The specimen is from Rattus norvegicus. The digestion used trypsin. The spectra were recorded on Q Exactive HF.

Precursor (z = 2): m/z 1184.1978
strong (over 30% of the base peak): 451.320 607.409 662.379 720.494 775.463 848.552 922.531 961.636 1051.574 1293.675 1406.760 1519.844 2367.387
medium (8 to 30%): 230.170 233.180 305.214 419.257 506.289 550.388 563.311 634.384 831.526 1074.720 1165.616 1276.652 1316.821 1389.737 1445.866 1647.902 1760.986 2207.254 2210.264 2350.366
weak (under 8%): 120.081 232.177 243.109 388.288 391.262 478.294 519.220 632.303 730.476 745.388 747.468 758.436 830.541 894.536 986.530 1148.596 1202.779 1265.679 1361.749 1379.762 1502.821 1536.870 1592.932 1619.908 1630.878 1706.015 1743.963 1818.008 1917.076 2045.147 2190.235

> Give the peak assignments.
607.409 [y3]; 2367.387 [parent]; 775.463 [b5]; 1293.675 [b9]; 662.379 [b4]; 451.320 [y1]; 720.494 [y4]; 1406.760 [b10]; 922.531 [b6]; 1051.574 [b7]; 848.552 [y5]; 1519.844 [b11]; 961.636 [y6]; 1165.616 [b8]; 1647.902 [b12]; 634.384 [a4]; 419.257 [b1]; 563.311 [b3]; 550.388 [y2]; 831.526 [y5-NH3]; 1074.720 [y7]; 1760.986 [b13]; 506.289 [b2]; 305.214 [intact tag]; 1316.821 [y9]; 1389.737 [b10-NH3]; 1276.652 [b9-NH3]; 1445.866 [y10]; 1592.932 [y11]; 894.536 [y13-NH3++]; 1202.779 [y8]; 1502.821 [b11-NH3]; 1265.679 [a9]; 1630.878 [b12-NH3]; 1706.015 [y12]; 747.468 [a5]; 1818.008 [b14]; 1917.076 [b15]; 1148.596 [b8-NH3]; 1743.963 [b13-NH3]; 1619.908 [a12]; 243.109 [internal NQ]; 478.294 [a2]; 120.081 [immonium F]; 391.262 [a1]; 519.220 [internal FENQ]; 758.436 [b5-NH3]

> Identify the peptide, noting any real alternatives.
[+304.2071]-NSGVLFENQLLQIGVK[+304.2071]
Match confidence: 99%
Other possibilities: none in contention

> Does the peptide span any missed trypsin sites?
None.

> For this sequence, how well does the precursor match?
The expected m/z is 1184.1982, making the error -0.4 ppm.

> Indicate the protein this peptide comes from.
AP-2 complex subunit alpha (Ap2a1, A0A8I6A4J2), residues 786 to 801.

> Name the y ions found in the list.
y1, y2, y3, y4, y5, y6, y7, y8, y9, y10, y11 and y12.